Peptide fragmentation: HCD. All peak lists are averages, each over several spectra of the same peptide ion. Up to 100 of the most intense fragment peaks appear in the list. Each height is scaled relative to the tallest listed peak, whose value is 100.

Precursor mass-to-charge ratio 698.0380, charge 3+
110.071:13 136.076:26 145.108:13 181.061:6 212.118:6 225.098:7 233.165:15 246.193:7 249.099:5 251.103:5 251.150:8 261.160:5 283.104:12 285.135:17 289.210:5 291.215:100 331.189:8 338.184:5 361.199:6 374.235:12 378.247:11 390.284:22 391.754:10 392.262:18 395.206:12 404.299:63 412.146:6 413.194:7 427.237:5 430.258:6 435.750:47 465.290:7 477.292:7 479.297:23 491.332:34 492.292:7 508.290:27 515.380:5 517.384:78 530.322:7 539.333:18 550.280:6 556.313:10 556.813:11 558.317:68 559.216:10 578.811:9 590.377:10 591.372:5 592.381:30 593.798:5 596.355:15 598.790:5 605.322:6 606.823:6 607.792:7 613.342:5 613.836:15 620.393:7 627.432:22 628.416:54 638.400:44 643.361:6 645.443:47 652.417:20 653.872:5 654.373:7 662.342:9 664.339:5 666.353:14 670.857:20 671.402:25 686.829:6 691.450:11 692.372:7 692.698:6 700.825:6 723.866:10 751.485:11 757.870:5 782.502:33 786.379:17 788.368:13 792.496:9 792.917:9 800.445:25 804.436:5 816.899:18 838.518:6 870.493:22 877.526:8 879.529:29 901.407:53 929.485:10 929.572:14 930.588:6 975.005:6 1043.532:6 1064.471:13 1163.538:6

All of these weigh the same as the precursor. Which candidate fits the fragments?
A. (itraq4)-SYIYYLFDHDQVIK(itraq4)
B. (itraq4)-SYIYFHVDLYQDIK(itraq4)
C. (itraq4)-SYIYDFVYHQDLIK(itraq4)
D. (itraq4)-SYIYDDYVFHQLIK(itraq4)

Final answer: D, (itraq4)-SYIYDDYVFHQLIK(itraq4).

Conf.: 99%
Interpreted peaks: 110.071 -> imm H | 136.076 -> imm Y | 145.108 -> cleaved tag | 291.215 -> y1+ | 391.754 -> y5++ | 395.206 -> b2+ | 404.299 -> y2+ | 413.194 -> internal FHQ | 465.290 -> y6++ | 492.292 -> internal HQLI | 508.290 -> b3+ | 517.384 -> y3+ | 596.355 -> y8++ | 627.432 -> y4-H2O+ | 628.416 -> y4-NH3+ | 645.443 -> y4+ | 653.872 -> y9++ | 654.373 -> y9++ iso1 | 782.502 -> y5+ | 786.379 -> b5+ | 788.368 -> b11++ | 792.917 -> y11++ | 901.407 -> b6+ | 929.572 -> y6+ | 930.588 -> y6+ iso1 | 1064.471 -> b7+ | 1163.538 -> b8+